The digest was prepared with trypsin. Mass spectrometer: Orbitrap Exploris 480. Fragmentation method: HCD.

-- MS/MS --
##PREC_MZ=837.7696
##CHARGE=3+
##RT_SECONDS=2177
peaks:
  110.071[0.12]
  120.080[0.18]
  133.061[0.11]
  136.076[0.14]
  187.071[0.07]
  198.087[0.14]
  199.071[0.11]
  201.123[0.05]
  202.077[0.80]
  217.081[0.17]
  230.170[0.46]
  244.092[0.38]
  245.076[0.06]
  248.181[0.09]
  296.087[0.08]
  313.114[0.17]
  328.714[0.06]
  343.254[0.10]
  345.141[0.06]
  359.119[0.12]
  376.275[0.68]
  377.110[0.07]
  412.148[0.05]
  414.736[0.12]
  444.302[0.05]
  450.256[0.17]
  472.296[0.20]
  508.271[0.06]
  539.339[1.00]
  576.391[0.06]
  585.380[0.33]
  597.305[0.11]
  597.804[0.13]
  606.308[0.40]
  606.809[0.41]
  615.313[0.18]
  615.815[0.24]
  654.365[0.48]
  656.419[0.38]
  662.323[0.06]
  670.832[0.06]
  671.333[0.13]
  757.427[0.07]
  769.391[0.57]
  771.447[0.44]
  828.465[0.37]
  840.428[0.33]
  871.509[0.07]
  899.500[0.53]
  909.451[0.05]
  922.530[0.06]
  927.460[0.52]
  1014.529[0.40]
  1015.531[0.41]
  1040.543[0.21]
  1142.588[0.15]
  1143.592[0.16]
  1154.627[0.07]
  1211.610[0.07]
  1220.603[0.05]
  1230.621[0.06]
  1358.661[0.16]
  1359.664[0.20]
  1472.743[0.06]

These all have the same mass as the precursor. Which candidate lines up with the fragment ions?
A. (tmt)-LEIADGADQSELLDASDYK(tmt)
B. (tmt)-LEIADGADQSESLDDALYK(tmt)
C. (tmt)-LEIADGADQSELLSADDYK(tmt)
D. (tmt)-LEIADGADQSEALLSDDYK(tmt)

Answer: C, (tmt)-LEIADGADQSELLSADDYK(tmt).

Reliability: near certain
Ion assignments:
* 136.076 = immonium Y
* 187.071 = internal-AD
* 199.071 = internal-SE-H2O
* 201.123 = internal-LS
* 217.081 = internal-SE
* 230.170 = cleaved tag
* 244.092 = internal-DQ
* 343.254 = b(1)
* 345.141 = internal-QSE
* 359.119 = internal-DGAD
* 376.275 = y(1)
* 444.302 = a(2)
* 472.296 = b(2)
* 539.339 = y(2)
* 585.380 = b(3)
* 654.365 = y(3)
* 656.419 = b(4)
* 769.391 = y(4)
* 771.447 = b(5)
* 828.465 = b(6)
* 840.428 = y(5)
* 871.509 = a(7)
* 899.500 = b(7)
* 909.451 = y(6)-H2O
* 927.460 = y(6)
* 1014.529 = b(8)
* 1015.531 = b(8) isotope
* 1040.543 = y(7)
* 1142.588 = b(9)
* 1143.592 = b(9) isotope
* 1211.610 = b(10)-H2O
* 1358.661 = b(11)
* 1359.664 = b(11) isotope